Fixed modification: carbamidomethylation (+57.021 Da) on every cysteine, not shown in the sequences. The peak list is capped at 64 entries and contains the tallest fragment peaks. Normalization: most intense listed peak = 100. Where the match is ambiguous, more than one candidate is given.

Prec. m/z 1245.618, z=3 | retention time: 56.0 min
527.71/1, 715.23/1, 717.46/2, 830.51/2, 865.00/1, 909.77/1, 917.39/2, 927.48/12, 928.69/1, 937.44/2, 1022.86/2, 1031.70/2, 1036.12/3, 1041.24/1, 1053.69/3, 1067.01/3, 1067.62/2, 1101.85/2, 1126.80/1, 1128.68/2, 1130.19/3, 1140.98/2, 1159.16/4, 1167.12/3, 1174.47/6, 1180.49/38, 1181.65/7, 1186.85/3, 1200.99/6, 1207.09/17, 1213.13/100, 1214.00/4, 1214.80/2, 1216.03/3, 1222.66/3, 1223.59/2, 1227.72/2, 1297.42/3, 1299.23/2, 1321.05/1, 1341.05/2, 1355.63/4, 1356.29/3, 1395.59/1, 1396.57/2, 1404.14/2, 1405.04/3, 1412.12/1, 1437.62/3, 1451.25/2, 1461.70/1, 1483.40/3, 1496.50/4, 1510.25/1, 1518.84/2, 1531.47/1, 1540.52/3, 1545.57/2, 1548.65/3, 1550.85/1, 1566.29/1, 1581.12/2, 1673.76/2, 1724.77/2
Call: SSSSLLASPSHIAAKEPTPSIAS[+79.9663]DIS[+79.9663]LPIATQELR, 45%; alternatively SSSSLLASPSHIAAKEPT[+79.9663]PSIASDIS[+79.9663]LPIATQELR, 10%; alternatively SSSSLLAS[+79.9663]PSHIAAKEPTPSIASDIS[+79.9663]LPIATQELR, 10%; alternatively SSSSLLASPSHIAAKEPTPS[+79.9663]IASDIS[+79.9663]LPIATQELR, 10%
Measured neutral mass: 3733.832 Da
Fragment matches for the leading candidate: y6+ (717.46), b10+ (917.39), y8+ (927.48), b22++ (1067.01), b23-H3PO4++ (1101.85), b24-H3PO4++ (1159.16), prec-H3PO4+++ (1213.13), b25-H3PO4++ (1216.03), y11-H3PO4+ (1222.66), y11-H3PO4+ 13C (1223.59), b26-H3PO4++ (1299.23), b27-H3PO4++ (1355.63), b15+ (1437.62), b16-H2O+ (1548.65), y14+ (1673.76)

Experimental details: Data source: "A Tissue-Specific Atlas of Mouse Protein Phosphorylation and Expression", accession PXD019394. Species: Mus musculus. Sample details: run type: fraction series; material: testis; extract: phosphopeptides, SCX-IMAC enrichment; fraction: 8. Enzyme used for proteolysis: trypsin. Tandem mass spectra were obtained on LTQ Orbitrap by means of CID fragmentation. MS2 resolution: low (0.5 m/z tolerance).